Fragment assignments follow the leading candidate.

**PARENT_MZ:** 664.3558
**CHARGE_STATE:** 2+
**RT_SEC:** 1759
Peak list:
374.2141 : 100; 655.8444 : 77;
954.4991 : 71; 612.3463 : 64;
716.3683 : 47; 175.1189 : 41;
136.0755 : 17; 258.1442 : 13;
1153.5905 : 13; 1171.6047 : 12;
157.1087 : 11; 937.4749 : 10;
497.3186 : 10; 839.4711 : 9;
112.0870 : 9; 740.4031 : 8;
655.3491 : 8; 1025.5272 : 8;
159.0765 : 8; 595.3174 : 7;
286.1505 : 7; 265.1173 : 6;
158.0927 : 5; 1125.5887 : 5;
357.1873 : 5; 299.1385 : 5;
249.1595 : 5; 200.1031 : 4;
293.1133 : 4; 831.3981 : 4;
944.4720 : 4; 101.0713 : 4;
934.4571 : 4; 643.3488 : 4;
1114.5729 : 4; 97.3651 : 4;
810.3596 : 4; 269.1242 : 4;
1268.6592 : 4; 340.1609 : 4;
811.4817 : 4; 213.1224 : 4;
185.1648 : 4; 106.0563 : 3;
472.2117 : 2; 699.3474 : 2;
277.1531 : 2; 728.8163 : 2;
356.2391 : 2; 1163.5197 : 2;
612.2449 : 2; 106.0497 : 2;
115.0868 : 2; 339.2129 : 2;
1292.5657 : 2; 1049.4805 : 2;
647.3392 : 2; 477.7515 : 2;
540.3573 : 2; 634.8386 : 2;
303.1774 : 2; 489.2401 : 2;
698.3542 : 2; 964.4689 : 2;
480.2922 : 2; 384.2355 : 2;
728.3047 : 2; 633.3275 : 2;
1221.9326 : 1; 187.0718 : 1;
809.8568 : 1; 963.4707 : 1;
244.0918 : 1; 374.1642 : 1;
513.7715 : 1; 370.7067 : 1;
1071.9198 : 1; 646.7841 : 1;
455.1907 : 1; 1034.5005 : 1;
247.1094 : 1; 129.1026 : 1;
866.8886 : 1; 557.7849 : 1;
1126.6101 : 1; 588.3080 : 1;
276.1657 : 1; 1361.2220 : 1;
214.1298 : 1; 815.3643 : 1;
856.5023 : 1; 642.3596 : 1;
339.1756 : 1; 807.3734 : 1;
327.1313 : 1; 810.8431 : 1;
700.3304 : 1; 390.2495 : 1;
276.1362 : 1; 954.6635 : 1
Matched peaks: 175.12 is y1+, 303.18 is y2+, 374.21 is y3+, 489.24 is y4+, 588.31 is y5+, 716.37 is y6+, 831.40 is y7+, 944.47 is y8+, 1114.57 is y10+, 1171.60 is y11+, 214.13 is b2+, 384.24 is b4+, 497.32 is b5+, 612.35 is b6+, 740.40 is b7+, 370.71 is b7++, 839.47 is b8+, 954.50 is b9+, 477.75 is b9++, 1025.53 is b10+, 1153.59 is b11+, 157.11 is y1-H2O+, 158.09 is y1-NH3+, 286.15 is y2-NH3+, 357.19 is y3-NH3+, 472.21 is y4-NH3+, 698.35 is y6-H2O+, 699.35 is y6-NH3+, 480.29 is b5-NH3+, 595.32 is b6-NH3+, 937.47 is b9-NH3+, 356.24 is a4+, 811.48 is a8+, 655.35 is prec-H2O++, 655.84 is prec-NH3++, 159.08 is int(DA-CO), 187.07 is int(DA), 200.10 is int(AQ), 244.09 is int(DQ), 101.07 is imm. Q, 112.09 is imm. R-NH3
Candidate: RGGIIDQVDAQR, 99%
PTMs: none | Elemental formula: C54H94N20O19 | Calculated monoisotopic mass: 1326.7004 Da | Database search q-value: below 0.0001 | Source protein: DNA-directed RNA polymerase subunit beta (rpoB, A1B015) | Protein positions: 744-755 | Protein's organism: Paracoccus denitrificans

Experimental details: This one is from Paracoccus denitrificans SD1. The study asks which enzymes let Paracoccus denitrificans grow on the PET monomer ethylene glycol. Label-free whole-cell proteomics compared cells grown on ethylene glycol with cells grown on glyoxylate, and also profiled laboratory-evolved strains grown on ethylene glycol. Recorded for this sample: material: cells. The protease here was trypsin. The instrument in this experiment was Orbitrap Exploris 480; ions were fragmented by HCD.